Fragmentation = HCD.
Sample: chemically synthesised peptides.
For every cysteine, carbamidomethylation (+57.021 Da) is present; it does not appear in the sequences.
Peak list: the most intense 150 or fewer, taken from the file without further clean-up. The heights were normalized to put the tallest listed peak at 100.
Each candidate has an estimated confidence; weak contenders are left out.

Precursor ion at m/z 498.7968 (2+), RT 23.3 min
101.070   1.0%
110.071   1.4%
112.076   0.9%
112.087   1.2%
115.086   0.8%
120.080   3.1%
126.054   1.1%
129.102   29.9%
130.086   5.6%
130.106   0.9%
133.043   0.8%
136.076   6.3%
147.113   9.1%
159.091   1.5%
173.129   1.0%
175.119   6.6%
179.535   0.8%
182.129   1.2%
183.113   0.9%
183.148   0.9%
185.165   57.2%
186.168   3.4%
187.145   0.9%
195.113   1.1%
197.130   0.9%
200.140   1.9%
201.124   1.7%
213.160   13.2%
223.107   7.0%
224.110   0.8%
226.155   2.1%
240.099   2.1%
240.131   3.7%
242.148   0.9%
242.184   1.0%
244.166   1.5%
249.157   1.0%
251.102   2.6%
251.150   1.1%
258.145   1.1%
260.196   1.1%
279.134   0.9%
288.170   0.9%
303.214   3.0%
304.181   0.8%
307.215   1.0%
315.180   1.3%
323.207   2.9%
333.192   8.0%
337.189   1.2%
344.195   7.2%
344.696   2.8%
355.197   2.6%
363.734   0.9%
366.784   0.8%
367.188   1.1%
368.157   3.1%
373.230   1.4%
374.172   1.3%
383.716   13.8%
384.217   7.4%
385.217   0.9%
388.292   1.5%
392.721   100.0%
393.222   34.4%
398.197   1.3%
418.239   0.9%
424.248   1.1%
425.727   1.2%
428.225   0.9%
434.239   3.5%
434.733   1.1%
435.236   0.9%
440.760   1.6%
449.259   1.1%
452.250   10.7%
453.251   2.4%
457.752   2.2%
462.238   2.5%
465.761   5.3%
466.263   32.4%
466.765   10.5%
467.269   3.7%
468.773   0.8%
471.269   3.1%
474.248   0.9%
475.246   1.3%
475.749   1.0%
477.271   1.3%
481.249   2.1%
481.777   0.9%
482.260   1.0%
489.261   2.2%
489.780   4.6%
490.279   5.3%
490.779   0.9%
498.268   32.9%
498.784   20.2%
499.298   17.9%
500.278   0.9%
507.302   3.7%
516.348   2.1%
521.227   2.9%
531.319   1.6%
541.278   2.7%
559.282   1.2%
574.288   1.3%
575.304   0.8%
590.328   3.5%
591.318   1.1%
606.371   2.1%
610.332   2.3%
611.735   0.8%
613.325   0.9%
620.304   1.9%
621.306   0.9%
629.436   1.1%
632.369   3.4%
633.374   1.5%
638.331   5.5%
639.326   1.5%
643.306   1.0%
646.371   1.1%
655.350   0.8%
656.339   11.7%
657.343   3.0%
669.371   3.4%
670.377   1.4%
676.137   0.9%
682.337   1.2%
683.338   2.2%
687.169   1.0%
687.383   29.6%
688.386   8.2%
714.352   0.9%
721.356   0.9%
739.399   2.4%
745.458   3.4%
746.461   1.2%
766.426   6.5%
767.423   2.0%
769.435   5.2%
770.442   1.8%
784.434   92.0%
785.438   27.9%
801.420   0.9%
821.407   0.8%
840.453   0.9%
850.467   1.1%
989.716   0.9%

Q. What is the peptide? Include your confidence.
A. VIPPKEWK [near certain]

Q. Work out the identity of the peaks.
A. 392.721 -> y6²⁺ | 784.434 -> y6 | 185.165 -> a2 | 393.222 -> y6²⁺ 13C | 129.102 -> y1-H2O | 687.383 -> y5 | 785.438 -> y6 13C | 383.716 -> y6-H2O²⁺ | 213.160 -> b2 | 452.250 -> int PPKE | 147.113 -> y1 | 688.386 -> y5 13C | 333.192 -> y2 | 384.217 -> y6-H2O²⁺ 13C | 344.195 -> y5²⁺ | 766.426 -> y6-H2O | 130.086 -> y1-NH3 | 638.331 -> int PPKEW | 490.279 -> precursor-NH3²⁺ | 590.328 -> y4 | 186.168 -> a2 13C | 669.371 -> y5-H2O | 323.207 -> int PPK | 344.696 -> y5²⁺ 13C | 541.278 -> int PKEW | 355.197 -> int PKE | 462.238 -> y3 | 453.251 -> int PPKE 13C | 226.155 -> int PK | 767.423 -> y6-H2O 13C | 159.091 -> Imm-W | 670.377 -> y5-H2O 13C | 315.180 -> y2-H2O | 337.189 -> int PKE-H2O | 258.145 -> int KE | 449.259 -> y7²⁺ | 195.113 -> int PP | 130.106 -> y1-H2O 13C | 490.779 -> precursor-NH3²⁺ 13C

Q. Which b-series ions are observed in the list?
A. b2.

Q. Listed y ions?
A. y1, y2, y3, y4, y5, y6 and y7.

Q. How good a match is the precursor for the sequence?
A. The calculated value is m/z 498.7975, and the resulting error is -1.4 ppm.

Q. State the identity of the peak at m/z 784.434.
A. The signal at m/z 784.434 is annotated y6: the last 6 residues (PPKEWK), charge 1+.